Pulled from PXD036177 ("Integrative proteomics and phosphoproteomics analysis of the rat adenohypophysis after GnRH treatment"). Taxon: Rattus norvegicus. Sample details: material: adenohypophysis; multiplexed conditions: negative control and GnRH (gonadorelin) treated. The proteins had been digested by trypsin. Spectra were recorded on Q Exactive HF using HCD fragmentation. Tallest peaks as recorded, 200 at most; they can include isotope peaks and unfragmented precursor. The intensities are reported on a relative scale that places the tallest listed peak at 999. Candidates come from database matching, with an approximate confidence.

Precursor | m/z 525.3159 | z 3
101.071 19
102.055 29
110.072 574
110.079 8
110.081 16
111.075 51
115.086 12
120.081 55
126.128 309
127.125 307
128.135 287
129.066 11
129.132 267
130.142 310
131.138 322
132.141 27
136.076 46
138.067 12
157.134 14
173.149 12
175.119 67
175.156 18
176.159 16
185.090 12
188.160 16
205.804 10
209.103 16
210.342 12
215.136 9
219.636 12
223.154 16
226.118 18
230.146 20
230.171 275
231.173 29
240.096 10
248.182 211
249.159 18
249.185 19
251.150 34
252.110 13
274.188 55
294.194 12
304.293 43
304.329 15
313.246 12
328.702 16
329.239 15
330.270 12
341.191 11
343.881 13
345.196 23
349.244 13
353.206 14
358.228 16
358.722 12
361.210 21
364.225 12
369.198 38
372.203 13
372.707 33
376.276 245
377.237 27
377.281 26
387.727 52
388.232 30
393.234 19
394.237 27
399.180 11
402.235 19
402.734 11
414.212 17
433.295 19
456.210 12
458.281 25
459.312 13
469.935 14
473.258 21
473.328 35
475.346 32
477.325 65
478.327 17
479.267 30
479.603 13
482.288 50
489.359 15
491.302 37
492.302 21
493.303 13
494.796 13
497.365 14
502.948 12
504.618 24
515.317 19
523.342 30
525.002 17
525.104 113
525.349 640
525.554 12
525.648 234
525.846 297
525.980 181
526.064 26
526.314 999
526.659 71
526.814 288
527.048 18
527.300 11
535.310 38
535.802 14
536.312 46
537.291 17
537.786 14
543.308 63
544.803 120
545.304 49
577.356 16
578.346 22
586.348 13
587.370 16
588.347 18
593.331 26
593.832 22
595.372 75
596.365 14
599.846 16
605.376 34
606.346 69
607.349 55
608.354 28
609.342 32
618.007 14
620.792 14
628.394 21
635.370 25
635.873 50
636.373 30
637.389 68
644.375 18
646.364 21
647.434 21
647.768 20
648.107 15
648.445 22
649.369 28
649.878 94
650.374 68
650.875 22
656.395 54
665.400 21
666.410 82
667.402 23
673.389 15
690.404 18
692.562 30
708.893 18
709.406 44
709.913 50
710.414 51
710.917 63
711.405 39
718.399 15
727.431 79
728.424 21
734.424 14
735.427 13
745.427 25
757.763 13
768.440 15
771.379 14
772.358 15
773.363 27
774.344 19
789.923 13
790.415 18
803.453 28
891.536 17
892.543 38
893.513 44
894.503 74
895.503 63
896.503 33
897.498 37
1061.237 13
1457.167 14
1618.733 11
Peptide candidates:
* [TMT6plex]-QANIALEQTK[TMT6plex], probability 0.99
PTMs: a TMT 6/10/11-plex tag on the N-terminus and a TMT 6/10/11-plex tag on K10; Chemical formula: C63[13C]8H122N16[15N]2O21; Monoisotopic mass: 1572.9241 Da; Mass error: +1.1 ppm; Matched intensity: 28%; Cleavages seen: 8 of 9; Taxon: Rattus norvegicus; Observed mass: 1572.926 Da; Order not shown by the fragments: A2-N3
Assignments:
imm(Q): 101.07
imm(E): 102.06
reporter: 126.13
reporter: 127.13
reporter: 128.14
reporter: 129.13
reporter: 130.14
reporter: 131.14
reporter M+1: 132.14
intact tag: 230.17
intact tag M+1: 231.17
y_3-H2O++: 294.19
b_1: 358.23
y_1: 376.28
y_1 M+1: 377.28
y_2-H2O: 459.31
y_2: 477.33
y_2 M+1: 478.33
a_3: 515.32
b_3: 543.31
y_3-H2O: 587.37
y_3-NH3: 588.35
y_9-H2O++: 599.85
y_3: 605.38
b_4: 656.40
b_5-NH3: 710.41
b_5: 727.43
y_4: 734.42
y_4 M+1: 735.43